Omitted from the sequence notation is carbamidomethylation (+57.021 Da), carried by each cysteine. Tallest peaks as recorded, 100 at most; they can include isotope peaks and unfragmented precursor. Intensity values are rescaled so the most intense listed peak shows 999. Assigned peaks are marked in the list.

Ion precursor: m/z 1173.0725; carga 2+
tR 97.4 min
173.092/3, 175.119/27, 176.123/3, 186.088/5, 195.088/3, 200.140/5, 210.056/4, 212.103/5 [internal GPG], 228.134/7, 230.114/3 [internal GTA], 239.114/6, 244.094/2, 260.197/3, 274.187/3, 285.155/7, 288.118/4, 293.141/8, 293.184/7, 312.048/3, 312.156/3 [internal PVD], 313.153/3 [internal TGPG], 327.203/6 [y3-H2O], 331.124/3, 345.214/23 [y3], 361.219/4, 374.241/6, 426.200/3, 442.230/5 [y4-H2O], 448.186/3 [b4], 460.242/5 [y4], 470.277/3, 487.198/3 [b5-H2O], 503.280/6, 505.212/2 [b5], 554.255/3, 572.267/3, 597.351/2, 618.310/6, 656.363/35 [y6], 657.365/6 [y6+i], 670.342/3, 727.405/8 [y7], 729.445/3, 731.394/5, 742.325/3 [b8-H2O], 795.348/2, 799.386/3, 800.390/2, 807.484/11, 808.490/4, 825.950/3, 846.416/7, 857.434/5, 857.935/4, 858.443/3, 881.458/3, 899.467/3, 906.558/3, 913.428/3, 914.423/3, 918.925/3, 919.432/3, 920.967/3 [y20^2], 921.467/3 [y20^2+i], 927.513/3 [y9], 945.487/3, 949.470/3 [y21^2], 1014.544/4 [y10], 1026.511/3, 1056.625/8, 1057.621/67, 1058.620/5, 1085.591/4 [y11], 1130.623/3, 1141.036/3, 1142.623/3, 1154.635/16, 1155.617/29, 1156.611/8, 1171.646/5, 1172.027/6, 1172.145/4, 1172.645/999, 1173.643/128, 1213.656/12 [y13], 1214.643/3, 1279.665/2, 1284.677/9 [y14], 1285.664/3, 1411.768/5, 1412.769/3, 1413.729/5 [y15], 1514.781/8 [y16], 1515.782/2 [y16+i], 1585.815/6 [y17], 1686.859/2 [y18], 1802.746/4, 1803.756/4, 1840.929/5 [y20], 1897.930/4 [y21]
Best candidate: SMQTGPGTATEAGAASSLAPVDPTK
Conf.: very high, 99%
Mods: none | Share of listed intensity explained: 11% | Bond coverage: 15 of 24

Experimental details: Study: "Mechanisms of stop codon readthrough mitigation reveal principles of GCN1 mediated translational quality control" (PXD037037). Organisms in this study: Caenorhabditis elegans and Homo sapiens. Digested with trypsin. The mass spectrometer used was Q Exactive HF, with HCD as the fragmentation method.